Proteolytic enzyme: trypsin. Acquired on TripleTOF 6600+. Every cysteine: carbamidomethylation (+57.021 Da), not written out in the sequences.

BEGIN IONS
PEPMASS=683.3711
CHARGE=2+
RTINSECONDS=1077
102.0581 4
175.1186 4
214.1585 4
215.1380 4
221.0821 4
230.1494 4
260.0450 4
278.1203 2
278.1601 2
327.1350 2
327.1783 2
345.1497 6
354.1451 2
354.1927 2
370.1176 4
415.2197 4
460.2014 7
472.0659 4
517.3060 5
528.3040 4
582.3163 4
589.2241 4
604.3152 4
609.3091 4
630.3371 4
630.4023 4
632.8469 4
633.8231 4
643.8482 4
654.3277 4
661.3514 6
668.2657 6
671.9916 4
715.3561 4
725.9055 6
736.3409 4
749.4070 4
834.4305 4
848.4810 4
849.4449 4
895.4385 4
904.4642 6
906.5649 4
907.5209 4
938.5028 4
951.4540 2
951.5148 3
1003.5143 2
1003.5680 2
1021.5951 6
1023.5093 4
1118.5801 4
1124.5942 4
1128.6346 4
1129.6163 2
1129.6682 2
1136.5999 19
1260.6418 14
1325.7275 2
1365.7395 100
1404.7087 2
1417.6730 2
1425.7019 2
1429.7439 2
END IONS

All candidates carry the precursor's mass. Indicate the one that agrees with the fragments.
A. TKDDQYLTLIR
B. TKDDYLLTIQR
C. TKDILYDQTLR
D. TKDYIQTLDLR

Candidate B, TKDDYLLTIQR. Matched b and y ions: 5 for A, 9 for B, 6 for C and 4 for D.

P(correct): 0.99
Fragment annotation:
175.1186 → y1
230.1494 → b2
460.2014 → b4
517.3060 → y4
630.4023 → y5
632.8469 → y10 2+
736.3409 → b6
849.4449 → b7
1003.5680 → y8-H2O
1118.5801 → y9-H2O
1136.5999 → y9
1365.7395 → precursor